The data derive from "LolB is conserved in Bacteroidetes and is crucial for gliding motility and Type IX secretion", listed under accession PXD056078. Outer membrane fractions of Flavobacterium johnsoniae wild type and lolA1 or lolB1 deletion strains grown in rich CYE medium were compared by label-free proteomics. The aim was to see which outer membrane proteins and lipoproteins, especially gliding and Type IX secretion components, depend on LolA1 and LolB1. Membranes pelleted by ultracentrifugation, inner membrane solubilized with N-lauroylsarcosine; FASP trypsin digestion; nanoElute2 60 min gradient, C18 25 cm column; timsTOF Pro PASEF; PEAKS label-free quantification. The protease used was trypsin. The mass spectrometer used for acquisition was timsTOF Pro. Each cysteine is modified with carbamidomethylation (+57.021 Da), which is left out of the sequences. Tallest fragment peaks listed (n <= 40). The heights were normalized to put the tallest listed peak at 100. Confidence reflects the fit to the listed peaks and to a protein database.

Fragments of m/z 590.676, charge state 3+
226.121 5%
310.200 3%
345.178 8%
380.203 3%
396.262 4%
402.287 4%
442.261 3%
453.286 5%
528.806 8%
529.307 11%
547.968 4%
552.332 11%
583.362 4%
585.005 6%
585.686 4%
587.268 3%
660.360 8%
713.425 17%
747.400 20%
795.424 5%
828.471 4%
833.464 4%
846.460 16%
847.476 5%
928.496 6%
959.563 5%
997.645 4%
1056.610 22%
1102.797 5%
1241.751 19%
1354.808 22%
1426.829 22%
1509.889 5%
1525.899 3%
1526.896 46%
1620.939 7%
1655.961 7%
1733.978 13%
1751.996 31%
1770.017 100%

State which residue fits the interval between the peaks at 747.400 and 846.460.
The match is valine (V): gap 99.060, residue mass 99.068.

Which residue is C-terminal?
Lysine [K].

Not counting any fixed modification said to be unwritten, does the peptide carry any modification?
No, there is none to report.

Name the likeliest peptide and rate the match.
1) DKTAIGKPLVSEEVRK, probability 99%

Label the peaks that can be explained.
1770.017: p | 1526.896: y(14) | 1056.610: y(9) | 1354.808: y(12) | 747.400: y(6) | 713.425: y(13)^2 | 846.460: y(7) | 552.332: y(15)^3 | 529.307: b(5) | 660.360: y(5) | 345.178: b(3) | 528.806: y(9)^2 | 585.005: p-NH3^3 | 959.563: y(8) | 226.121: b(2)-H2O | 1509.889: y(14)-NH3 | 396.262: internal IGKP | 828.471: y(7)-H2O | 402.287: y(3)